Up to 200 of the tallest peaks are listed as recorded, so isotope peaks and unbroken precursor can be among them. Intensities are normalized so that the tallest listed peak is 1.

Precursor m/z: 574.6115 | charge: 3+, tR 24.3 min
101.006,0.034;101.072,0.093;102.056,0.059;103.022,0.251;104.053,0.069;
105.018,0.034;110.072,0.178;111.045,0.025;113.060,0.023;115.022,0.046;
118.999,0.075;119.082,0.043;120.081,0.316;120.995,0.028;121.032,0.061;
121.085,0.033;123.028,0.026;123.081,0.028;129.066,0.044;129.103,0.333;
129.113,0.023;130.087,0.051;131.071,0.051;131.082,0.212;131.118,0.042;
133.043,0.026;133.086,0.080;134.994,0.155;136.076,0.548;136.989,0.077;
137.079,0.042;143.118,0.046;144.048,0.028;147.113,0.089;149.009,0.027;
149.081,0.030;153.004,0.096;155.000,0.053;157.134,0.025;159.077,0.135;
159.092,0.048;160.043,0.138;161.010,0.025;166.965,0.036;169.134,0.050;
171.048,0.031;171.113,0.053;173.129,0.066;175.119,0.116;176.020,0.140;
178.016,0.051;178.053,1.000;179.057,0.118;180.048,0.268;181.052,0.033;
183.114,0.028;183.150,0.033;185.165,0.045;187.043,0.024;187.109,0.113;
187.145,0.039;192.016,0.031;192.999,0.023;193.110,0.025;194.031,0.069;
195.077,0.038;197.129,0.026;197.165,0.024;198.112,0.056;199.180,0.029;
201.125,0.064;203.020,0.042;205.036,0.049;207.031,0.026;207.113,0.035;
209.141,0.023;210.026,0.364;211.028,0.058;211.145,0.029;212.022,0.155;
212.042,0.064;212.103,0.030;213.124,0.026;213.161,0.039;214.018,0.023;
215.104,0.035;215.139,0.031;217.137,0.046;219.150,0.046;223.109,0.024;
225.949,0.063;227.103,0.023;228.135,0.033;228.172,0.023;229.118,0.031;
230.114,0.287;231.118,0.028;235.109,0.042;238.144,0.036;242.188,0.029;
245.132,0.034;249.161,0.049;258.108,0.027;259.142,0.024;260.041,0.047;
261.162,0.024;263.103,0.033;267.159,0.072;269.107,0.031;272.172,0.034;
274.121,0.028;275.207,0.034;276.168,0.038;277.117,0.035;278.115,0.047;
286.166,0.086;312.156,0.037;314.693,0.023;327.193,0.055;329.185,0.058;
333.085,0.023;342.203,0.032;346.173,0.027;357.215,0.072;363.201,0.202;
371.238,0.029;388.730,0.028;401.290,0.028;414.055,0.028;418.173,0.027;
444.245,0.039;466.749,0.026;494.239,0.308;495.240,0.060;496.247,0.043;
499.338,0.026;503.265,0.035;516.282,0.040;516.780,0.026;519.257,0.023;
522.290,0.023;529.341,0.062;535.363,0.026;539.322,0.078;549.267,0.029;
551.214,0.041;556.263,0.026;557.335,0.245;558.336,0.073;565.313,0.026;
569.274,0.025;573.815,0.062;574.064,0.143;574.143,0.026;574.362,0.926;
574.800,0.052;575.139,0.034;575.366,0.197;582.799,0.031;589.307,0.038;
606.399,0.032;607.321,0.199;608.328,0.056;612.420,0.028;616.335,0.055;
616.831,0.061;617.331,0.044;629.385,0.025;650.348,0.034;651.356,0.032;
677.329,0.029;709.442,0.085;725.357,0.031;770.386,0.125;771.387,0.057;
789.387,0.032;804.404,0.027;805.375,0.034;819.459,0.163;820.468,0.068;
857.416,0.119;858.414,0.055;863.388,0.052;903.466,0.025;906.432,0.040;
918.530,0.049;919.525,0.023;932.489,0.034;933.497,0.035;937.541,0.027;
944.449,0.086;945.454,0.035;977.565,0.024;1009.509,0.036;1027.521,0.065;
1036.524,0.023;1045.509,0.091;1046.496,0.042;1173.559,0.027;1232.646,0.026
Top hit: SAYGGLQTSSYLMSTR
Match probability: 0.99
Modifications: none
Molecular formula: C73H116N20O26S
Theoretical neutral mass: 1720.8090 Da
Mass error: +2.1 ppm
Backbone bonds with an ion: 11 of 15
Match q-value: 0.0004
Protein's organism: Homo sapiens
Observed mass: 1720.813 Da
Order not fixed by the main ion series: S1-A2, Y3-L6
Labelled peaks: 101.072 [immonium Q], 104.053 [immonium M], 129.113 [immonium R], 131.082 [a2], 136.076 [immonium Y], 137.079 [immonium Y 13C], 159.077 [b2], 175.119 [y1], 228.135 [internal GGL], 259.142 [y2-NH3], 276.168 [y2], 278.115 [internal YGG], 346.173 [y3-NH3], 363.201 [y3], 418.173 [b5-H2O], 494.239 [y4], 495.240 [y4 13C], 549.267 [b6], 589.307 [y5-H2O], 607.321 [y5], 608.328 [y5 13C], 677.329 [b7], 770.386 [y6], 771.387 [y6 13C], 857.416 [y7], 858.414 [y7 13C], 944.449 [y8], 945.454 [y8 13C], 1045.509 [y9], 1173.559 [y10]

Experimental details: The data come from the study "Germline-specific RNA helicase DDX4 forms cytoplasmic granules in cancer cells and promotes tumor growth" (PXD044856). Source organism: Homo sapiens. Conditions of this sample: treatment: anti-DDX4 immunoprecipitation; extract: immunoprecipitate. Proteolysis: trypsin. Instrument: LTQ Orbitrap Elite (fragmentation by HCD).